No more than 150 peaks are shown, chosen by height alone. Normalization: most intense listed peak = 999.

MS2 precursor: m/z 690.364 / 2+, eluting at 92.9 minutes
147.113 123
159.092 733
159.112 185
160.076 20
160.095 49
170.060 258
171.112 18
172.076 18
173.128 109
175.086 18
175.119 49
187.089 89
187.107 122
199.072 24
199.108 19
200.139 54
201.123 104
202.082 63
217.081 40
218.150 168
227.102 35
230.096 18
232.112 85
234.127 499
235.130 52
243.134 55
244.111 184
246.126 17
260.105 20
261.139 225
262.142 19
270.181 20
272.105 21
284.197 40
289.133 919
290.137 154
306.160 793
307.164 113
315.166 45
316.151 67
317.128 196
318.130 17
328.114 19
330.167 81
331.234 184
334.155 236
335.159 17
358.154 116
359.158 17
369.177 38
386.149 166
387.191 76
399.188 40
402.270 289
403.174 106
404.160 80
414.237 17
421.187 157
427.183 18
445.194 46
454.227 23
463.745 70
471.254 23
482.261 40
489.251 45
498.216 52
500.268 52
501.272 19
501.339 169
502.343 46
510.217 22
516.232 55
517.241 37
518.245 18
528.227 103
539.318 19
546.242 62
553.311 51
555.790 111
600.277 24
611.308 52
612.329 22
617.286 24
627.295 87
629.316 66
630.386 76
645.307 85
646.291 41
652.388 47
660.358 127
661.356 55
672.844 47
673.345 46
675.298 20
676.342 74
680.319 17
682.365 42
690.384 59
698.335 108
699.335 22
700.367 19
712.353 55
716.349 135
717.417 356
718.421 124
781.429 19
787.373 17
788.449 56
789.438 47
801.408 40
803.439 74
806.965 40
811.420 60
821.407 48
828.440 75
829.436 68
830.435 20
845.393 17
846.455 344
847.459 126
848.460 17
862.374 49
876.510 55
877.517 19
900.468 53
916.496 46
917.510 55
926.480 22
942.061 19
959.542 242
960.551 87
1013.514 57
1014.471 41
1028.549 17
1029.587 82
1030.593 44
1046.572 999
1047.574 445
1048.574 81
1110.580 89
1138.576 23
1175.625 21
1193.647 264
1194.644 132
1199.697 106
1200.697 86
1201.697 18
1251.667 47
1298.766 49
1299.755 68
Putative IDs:
  WFSLESEVALAK: 0.99
Modified residues: none; Formula: C65H98N14O19; Calculated mass: 1378.7133 Da; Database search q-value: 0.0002; From protein: Receptor-type tyrosine-protein phosphatase N2 (Ptprn2, Q63475); Protein positions: 137-148; Protein's organism: Rattus norvegicus; Measured neutral mass: 1378.713 Da
Peak labels: [(1046.572, "y10"), (306.160, "a2"), (159.092, "imm. W"), (1047.574, "y10 isotope"), (717.417, "y7"), (846.455, "y8"), (402.270, "y4"), (1193.647, "y11"), (959.542, "y9"), (334.155, "b2"), (331.234, "y3"), (501.339, "y5"), (218.150, "y2"), (421.187, "b3"), (1194.644, "y11 isotope"), (847.459, "y8 isotope"), (718.421, "y7 isotope"), (147.113, "y1"), (307.164, "a2 isotope"), (403.174, "b3-H2O"), (201.123, "y2-NH3"), (960.551, "y9 isotope"), (645.307, "b5-H2O"), (1048.574, "y10 2nd isotope"), (330.167, "internal SLE"), (630.386, "y6"), (828.440, "y8-H2O"), (829.436, "y8-H2O isotope"), (316.151, "internal SEV"), (243.134, "internal LE"), (200.139, "y2-H2O"), (160.095, "imm. W isotope"), (445.194, "internal ESEV"), (502.343, "y5 isotope"), (284.197, "internal VAL"), (217.081, "internal ES"), (199.072, "internal ES-H2O"), (1175.625, "y11-H2O"), (830.435, "y8-H2O 2nd isotope"), (171.112, "internal VA"), (335.159, "b2 isotope"), (848.460, "y8 2nd isotope")]

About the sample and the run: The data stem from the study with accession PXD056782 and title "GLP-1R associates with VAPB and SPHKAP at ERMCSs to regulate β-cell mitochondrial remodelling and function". This one is from Rattus norvegicus. Recorded for this sample: material: beta cell line (insulinoma cells); extract: anti-FLAG co-immunoprecipitate, on-bead tryptic digest. Digested with trypsin. MS/MS on Q Exactive, fragmentation by HCD.